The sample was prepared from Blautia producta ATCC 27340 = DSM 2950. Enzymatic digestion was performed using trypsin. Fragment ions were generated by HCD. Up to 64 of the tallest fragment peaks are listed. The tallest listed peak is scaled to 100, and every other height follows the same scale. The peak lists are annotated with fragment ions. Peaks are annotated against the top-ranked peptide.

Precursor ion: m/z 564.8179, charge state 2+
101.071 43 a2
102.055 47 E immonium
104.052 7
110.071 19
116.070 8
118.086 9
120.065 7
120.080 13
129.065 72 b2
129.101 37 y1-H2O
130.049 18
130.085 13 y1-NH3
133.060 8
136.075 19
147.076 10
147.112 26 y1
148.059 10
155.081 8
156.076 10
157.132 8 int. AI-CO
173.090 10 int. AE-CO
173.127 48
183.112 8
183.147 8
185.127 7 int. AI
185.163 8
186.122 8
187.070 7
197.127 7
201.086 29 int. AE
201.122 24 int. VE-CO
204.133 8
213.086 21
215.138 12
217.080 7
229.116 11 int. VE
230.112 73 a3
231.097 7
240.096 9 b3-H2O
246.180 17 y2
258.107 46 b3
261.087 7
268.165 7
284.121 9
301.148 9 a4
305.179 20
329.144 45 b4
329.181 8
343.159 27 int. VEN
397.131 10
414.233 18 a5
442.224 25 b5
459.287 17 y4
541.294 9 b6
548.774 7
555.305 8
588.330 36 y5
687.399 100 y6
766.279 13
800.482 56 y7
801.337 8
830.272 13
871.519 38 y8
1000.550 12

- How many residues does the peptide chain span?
  11 amino acid residues.

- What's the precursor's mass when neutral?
  (m/z − 1.00728) × 2 = 1127.621 Da.

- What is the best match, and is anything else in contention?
  GAEAIVENVVK
Estimated probability: 99%

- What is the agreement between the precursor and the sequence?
  Taking 564.8166 as the calculated m/z, the error equals +2.3 ppm.

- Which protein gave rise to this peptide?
  Cysteine hydrolase (GXM18_16855, A0ABX6JA69), residues 23 to 33.